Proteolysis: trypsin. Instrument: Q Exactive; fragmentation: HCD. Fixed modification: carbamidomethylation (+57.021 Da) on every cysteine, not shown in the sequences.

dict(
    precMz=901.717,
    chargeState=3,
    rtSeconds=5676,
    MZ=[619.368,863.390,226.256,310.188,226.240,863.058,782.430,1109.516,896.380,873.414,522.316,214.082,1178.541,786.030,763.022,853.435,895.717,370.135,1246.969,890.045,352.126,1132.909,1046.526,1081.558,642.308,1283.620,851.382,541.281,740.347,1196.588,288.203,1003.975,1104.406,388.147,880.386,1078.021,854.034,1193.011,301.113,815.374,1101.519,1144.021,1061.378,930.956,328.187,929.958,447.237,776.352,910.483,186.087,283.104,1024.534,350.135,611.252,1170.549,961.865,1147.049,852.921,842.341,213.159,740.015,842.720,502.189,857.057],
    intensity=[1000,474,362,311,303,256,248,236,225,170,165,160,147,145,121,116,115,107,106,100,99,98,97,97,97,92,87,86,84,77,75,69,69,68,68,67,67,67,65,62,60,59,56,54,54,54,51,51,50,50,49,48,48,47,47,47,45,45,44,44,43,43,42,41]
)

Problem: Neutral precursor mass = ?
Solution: Computed: 2702.129 Da. Method: (m/z − 1.00728) × 3.

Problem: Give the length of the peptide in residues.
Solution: Its length is 24 residues.

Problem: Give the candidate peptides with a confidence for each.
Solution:
* GSSSS(ph)PDM(ox)ISFDLSDGNQYPPHLR 0.85
* something else 0.15

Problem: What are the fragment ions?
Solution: b(3)-H2O 214.082, y(2) 288.203, b(4)-H2O 301.113, y(5)++ 310.188, internal SFD 350.135, b(5)-H3PO4 388.147, y(7)-NH3++ 447.237, y(4) 522.316, y(9)++ 541.281, y(5) 619.368, y(11)++ 642.308, y(6) 782.430, y(15)++ 873.414, precursor-CH4SO+++ 880.386, precursor-H2O+++ 895.717, y(7) 910.483, y(16)++ 929.958, y(8) 1024.534, y(9) 1081.558, y(19)++ 1109.516, y(20)-H3PO4++ 1144.021, y(20)++ 1193.011, y(10) 1196.588, y(11) 1283.620